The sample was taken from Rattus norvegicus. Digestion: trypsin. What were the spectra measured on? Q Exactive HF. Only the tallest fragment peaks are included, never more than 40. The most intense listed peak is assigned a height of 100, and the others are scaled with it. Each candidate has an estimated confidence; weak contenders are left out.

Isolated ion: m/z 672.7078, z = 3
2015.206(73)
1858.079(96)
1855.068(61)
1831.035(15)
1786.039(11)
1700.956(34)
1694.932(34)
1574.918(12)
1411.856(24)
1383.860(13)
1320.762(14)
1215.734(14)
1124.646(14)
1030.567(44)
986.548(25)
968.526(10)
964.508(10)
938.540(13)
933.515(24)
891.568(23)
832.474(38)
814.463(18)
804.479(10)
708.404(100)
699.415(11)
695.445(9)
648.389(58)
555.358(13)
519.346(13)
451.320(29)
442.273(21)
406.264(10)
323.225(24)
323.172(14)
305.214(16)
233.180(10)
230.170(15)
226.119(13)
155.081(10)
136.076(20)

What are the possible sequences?
(+304.21)-TLEPSPGPPQPC(+57.02)K(+304.21) (confidence 0.99)

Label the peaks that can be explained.
451.320 -> y1+; 708.404 -> y3+; 933.515 -> y5+; 1030.567 -> y6+; 406.264 -> b1+; 519.346 -> b2+; 648.389 -> b3+; 832.474 -> b5+; 986.548 -> b7+; 814.463 -> b5-H2O+; 804.479 -> a5+; 323.172 -> internal-PPQ; 305.214 -> cleaved tag